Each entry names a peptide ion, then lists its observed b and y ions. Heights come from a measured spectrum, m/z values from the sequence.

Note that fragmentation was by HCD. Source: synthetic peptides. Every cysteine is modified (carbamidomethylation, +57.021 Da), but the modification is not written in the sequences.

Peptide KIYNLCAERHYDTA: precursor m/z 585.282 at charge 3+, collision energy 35
    191.103  999 y2
    242.186  267 b2
    260.150  9 b4^2
    306.130  49 y3
    316.692  28 b5^2
    381.680  19 y6^2
    405.250  86 b3
    432.226  9 b7^2
    446.201  9 y7^2
    469.193  26 y4
    481.720  11 y8^2
    519.293  93 b4
    561.735  76 y9^2
    574.798  109 b9^2
    606.252  79 y5
    618.277  111 y10^2
    632.377  91 b5
    643.327  217 b10^2
    675.299  137 y11^2
    724.859  51 b11^2
    756.830  341 y12^2
    762.353  133 y6
    782.372  208 b12^2
    813.372  117 y13^2
    891.396  113 y7
    962.433  221 y8
    992.487  16 b8
    1122.463  202 y9
    1148.588  23 b9
    1235.547  35 y10

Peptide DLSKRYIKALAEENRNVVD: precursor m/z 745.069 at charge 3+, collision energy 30
    134.045  130 y1
    229.118  155 b2
    233.113  334 y2
    316.150  19 b3
    438.751  52 b7^2
    502.798  678 b8^2
    538.317  701 b9^2
    594.859  999 b10^2
    600.346  39 b5
    602.326  80 y5
    630.377  713 b11^2
    679.357  81 y12^2
    694.898  274 b12^2
    716.369  267 y6
    735.899  40 y13^2
    759.420  127 b13^2
    763.410  66 b6
    845.411  350 y7
    876.494  246 b7
    894.492  92 b15^2
    895.481  36 y15^2
    951.513  438 b16^2
    959.529  38 y16^2
    974.454  584 y8
    1001.047  545 b17^2
    1003.045  125 y17^2
    1004.589  142 b8
    1045.491  771 y9
    1050.582  61 b18^2
    1075.626  86 b9
    1158.575  278 y10
    1229.612  197 y11

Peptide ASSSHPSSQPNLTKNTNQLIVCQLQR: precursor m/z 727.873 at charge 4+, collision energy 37
    159.076  81 b2
    175.119  236 y1
    303.178  99 y2
    352.679  30 y5^2
    416.262  101 y3
    435.191  30 b9^2
    470.199  272 b5
    540.739  26 b11^2
    544.320  200 y4
    597.281  34 b12^2
    627.301  41 b18^3
    654.284  59 b7
    704.351  656 y5
    741.316  69 b8
    752.402  26 y19^3
    781.413  69 y20^3
    803.419  999 y6
    819.398  24 b16^2
    869.375  387 b9
    876.419  113 b17^2
    916.503  579 y7
    940.448  69 b18^2
    1029.587  109 y8
    1157.646  29 y9
    1193.555  84 b12
    1294.602  68 b13

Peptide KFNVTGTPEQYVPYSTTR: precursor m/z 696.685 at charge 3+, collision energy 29
    175.119  76 y1
    276.167  11 y2
    276.171  11 b2
    362.685  205 y6^2
    377.214  13 y3
    412.219  19 y7^2
    464.246  53 y4
    487.751  32 b9^2
    489.282  49 b4
    551.780  47 b10^2
    590.330  32 b5
    627.310  61 y5
    633.312  70 b11^2
    647.351  15 b6
    670.828  16 y11^2
    724.362  999 y6
    748.399  132 b7
    823.431  107 y7
    957.468  11 b17^2
    974.494  65 b9
    986.494  79 y8
    1102.553  114 b10
    1114.553  22 y9
    1265.616  54 b11
    1364.684  23 b12